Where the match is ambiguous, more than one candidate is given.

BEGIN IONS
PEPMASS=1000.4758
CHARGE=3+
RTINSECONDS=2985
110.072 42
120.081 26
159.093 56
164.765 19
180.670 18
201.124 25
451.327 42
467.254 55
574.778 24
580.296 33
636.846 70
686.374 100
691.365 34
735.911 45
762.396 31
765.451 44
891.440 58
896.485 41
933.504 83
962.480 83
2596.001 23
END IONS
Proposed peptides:
  [TMTpro]-DAAEAEAWMGEQELHMMGQEK[TMTpro] (90%)
Modified residues: a TMTpro tag on the N-terminus and a TMTpro tag on K21
Chemical formula: C115[13C]14H201N29[15N]4O42S3
Calculated monoisotopic mass: 2998.4120 Da
Intensity explained: 45%
Bonds covered: 7 of 20
Source protein: Spectrin beta chain (Sptbn2, Q68FG2)
Protein positions: 1596-1616
Organism: Mus musculus
Peak identities: 962.48 = b7 | 891.44 = b6 | 159.09 = immonium W | 765.45 = y4 | 110.07 = immonium H | 451.33 = y1 | 896.49 = y5 | 691.37 = b4 | 762.40 = b5

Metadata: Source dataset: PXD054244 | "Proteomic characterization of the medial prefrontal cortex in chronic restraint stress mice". The specimen is from Mus musculus. The peptides come from proteins digested with trypsin. Tandem mass spectra were obtained on Orbitrap Fusion Lumos.